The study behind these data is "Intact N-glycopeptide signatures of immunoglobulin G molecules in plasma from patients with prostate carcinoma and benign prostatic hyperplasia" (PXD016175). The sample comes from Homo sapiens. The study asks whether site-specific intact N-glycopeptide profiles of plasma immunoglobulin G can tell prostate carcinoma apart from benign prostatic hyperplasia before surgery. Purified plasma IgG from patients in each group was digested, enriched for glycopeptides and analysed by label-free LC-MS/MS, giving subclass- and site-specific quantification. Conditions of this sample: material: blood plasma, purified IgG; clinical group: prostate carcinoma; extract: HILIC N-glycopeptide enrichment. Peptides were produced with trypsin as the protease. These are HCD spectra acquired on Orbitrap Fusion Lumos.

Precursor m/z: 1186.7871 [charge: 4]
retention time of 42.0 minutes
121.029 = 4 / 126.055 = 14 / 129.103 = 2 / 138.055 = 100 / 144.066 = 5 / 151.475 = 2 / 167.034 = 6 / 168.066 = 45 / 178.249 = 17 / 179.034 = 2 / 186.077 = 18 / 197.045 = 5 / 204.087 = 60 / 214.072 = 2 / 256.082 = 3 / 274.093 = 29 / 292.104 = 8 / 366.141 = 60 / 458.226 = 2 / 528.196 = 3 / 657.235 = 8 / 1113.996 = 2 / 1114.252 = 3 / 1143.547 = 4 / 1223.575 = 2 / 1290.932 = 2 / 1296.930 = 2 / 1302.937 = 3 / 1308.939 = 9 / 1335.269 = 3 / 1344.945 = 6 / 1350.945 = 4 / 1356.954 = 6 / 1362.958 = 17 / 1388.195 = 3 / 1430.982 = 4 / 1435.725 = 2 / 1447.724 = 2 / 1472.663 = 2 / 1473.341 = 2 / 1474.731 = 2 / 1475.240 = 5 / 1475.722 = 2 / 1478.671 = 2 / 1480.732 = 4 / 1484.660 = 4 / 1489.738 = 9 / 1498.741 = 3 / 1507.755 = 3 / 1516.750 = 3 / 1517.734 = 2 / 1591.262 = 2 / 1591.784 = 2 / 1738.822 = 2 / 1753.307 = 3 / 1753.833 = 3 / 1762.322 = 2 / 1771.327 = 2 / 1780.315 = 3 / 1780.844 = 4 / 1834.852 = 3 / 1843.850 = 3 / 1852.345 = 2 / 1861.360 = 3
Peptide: unidentified